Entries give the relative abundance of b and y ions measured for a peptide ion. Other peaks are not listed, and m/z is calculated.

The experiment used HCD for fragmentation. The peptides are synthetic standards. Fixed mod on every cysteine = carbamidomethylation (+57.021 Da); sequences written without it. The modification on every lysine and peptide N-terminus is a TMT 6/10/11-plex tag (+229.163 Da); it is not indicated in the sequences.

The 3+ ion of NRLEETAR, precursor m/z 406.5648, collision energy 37
175.119 100 y1
246.156 23 y2
250.661 35 b2²⁺
307.203 6 b3²⁺
344.213 26 b1
347.204 59 y3
371.724 37 b4²⁺
436.245 46 b5²⁺
476.246 65 y4
486.769 39 b6²⁺
605.289 63 y5
718.373 32 y6

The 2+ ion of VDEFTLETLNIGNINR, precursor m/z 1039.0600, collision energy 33
175.119 33 y1
329.239 44 b1
444.266 100 b2
573.308 89 b3
720.377 33 b4
800.437 22 y7
821.424 33 b5
934.508 22 b6
1014.569 33 y9
1063.551 33 b7
1143.612 22 y10
1164.599 11 b8
1256.696 11 y11
1357.743 11 y12
1391.726 11 b10
1504.810 11 y13

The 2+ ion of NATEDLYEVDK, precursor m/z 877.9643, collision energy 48
344.213 100 b1
376.276 66 y1
415.250 44 b2
491.303 13 y2
498.284 6 y6²⁺
516.298 21 b3
590.371 8 y3
645.341 15 b4
719.414 3 y4
760.367 81 b5
873.452 10 b6
882.477 2 y5
995.561 2 y6
1036.515 3 b7

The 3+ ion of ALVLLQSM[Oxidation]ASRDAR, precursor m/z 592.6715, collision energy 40
175.119 17 y1
246.156 100 y2
259.146 3 y4²⁺
301.207 14 b1
302.662 2 y5²⁺
338.180 4 y6²⁺
361.183 4 y3
414.291 24 b2
513.360 45 b3
626.444 47 b4
675.353 1 y6
739.528 18 b5
765.929 2 b12²⁺
867.586 4 b6